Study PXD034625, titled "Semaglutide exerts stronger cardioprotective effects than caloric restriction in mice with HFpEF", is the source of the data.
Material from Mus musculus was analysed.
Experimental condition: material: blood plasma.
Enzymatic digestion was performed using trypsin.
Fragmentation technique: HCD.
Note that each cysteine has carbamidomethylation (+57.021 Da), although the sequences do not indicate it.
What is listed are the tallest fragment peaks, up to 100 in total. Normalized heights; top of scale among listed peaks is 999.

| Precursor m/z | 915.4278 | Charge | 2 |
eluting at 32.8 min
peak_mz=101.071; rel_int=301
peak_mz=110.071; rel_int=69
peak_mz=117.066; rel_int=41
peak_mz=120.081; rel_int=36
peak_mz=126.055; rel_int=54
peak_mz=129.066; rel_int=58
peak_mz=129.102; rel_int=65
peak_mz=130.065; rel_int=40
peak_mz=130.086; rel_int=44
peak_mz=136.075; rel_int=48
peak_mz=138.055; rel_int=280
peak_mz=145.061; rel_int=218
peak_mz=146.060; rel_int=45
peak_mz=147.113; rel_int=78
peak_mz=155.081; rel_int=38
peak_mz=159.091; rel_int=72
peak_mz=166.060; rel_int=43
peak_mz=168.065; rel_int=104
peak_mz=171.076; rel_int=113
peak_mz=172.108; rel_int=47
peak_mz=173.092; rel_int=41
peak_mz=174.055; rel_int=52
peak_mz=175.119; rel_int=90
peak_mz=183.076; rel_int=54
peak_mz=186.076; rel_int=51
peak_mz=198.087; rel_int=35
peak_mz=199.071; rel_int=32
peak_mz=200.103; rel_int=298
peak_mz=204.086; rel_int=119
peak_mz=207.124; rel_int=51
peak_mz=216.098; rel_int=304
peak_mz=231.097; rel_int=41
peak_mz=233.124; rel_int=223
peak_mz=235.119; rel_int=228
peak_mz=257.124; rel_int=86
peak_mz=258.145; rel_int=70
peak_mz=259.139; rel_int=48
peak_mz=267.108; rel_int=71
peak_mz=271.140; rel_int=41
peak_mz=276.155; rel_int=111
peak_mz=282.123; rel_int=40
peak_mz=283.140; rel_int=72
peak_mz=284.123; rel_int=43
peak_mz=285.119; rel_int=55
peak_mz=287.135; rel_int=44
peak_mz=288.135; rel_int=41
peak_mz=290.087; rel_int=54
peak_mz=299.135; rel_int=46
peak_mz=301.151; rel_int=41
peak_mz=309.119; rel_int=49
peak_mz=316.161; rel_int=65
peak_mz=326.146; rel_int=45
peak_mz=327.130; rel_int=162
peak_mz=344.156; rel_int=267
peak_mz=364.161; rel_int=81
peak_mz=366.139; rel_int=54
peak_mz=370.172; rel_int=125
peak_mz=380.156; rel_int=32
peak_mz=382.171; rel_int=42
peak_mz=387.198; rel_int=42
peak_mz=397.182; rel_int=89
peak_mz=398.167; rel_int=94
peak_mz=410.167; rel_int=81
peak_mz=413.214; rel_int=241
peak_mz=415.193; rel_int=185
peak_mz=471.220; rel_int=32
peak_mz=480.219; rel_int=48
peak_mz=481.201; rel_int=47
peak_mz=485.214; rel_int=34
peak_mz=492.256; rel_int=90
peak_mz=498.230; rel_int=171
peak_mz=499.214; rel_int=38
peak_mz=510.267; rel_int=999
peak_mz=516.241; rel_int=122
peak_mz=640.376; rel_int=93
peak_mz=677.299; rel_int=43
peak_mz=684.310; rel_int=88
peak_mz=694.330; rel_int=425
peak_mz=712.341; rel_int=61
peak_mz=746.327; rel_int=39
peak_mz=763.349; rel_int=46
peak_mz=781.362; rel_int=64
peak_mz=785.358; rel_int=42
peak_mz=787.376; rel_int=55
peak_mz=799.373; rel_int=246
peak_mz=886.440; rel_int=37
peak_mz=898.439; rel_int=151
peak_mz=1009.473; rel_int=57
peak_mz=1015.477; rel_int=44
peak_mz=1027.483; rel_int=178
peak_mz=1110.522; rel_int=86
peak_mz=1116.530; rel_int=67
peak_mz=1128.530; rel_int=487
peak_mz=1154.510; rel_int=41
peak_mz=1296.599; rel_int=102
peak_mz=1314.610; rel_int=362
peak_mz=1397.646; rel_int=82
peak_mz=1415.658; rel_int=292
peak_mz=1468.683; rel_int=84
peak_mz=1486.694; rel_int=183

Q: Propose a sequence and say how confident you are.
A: SGAQATWTEVSW(ox)PHEK [90%]

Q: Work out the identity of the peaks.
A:
- 101.07: imm(Q)
- 110.07: imm(H)
- 117.07: a2
- 129.07: int. GA
- 129.10: y1-H2O
- 130.09: y1-NH3
- 145.06: b2
- 147.11: y1
- 155.08: int. AT-H2O
- 159.09: imm(W)
- 172.11: int. AQ-CO
- 173.09: int. AT
- 198.09: b3-H2O
- 200.10: int. AQ
- 207.12: int. PH-CO
- 216.10: b3
- 231.10: int. TE
- 235.12: int. PH
- 257.12: int. GAQ
- 258.15: y2-H2O
- 267.11: int. HE
- 271.14: int. AQA
- 276.16: y2
- 283.14: int. QAT-H2O
- 288.14: int. TW
- 301.15: int. QAT
- 316.16: a4
- 326.15: b4-H2O
- 327.13: b4-NH3
- 344.16: b4
- 364.16: int. PHE
- 387.20: a5
- 397.18: b5-H2O
- 398.17: b5-NH3
- 413.21: y3
- 415.19: b5
- 492.26: y4-H2O
- 498.23: b6-H2O
- 499.21: b6-NH3
- 510.27: y4
- 516.24: b6
- 684.31: b7-H2O
- 694.33: y5-H2O
- 712.34: y5
- 781.36: y6-H2O
- 785.36: b8-H2O
- 799.37: y6
- 898.44: y7
- 1009.47: y8-H2O
- 1027.48: y8
- 1110.52: y9-H2O
- 1128.53: y9
- 1296.60: y10-H2O
- 1314.61: y10
- 1397.65: y11-H2O
- 1415.66: y11
- 1468.68: y12-H2O
- 1486.69: y12

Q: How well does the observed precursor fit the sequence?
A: Calc. m/z 915.4263, error +1.6 ppm.